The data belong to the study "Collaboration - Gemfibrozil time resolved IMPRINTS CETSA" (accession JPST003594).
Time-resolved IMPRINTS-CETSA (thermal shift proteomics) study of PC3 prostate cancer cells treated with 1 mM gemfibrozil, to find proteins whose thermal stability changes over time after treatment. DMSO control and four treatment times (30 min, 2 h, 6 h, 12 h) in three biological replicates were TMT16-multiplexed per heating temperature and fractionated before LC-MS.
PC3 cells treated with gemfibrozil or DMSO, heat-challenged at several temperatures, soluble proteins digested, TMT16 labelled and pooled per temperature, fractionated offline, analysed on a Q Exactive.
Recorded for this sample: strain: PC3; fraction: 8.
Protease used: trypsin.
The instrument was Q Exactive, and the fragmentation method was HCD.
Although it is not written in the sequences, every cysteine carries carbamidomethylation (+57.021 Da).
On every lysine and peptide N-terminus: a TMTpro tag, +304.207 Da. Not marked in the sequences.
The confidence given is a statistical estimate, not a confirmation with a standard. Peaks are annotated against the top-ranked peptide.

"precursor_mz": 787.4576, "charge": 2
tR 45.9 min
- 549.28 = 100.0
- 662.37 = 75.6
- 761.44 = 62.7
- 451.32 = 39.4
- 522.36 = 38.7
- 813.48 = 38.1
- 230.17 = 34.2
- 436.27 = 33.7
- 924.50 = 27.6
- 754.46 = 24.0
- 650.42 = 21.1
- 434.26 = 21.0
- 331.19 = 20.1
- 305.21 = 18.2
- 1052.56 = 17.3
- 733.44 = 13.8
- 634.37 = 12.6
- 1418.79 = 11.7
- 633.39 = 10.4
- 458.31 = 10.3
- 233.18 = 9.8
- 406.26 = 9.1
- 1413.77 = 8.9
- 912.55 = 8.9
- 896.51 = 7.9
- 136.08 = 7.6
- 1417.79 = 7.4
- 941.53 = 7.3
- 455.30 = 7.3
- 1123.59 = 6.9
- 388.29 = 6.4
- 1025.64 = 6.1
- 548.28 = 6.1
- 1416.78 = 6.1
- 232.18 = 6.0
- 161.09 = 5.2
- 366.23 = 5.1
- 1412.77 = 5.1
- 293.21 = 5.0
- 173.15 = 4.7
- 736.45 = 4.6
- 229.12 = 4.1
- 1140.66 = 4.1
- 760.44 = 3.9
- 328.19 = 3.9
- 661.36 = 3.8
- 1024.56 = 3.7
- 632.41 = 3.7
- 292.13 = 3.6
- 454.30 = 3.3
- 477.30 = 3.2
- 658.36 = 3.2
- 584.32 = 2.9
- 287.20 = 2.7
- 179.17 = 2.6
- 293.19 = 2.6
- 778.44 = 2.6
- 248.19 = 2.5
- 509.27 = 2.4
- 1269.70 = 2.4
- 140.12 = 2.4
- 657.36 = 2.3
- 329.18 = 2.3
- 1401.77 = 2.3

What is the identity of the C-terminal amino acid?
That is lysine (K).

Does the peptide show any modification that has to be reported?
No modification to report.

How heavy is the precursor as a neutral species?
1572.901 Da, where the mass equals 2 times (m/z − 1.00728).

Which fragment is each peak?
Imm-Y at 136.08, DL internal at 229.12, YQ internal at 292.13, tag ion at 305.21, DLV internal at 328.19, a1 at 406.26, b1 at 434.26, y1 at 451.32, y2 at 522.36, b2 at 549.28, y3-H2O at 632.41, y3-NH3 at 633.39, a3 at 634.37, y3 at 650.42, b3 at 662.37, a4 at 733.44, b4 at 761.44, prec-H2O 2+ at 778.44, y4 at 813.48, a5 at 896.51, y5 at 912.55, b5 at 924.50, a6 at 1024.56, y6 at 1025.64, b6 at 1052.56, b7 at 1123.59, y7 at 1140.66

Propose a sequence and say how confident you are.
EDLVYQAK
Chance of being right: 0.99

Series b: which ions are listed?
b1, b2, b3, b4, b5, b6 and b7.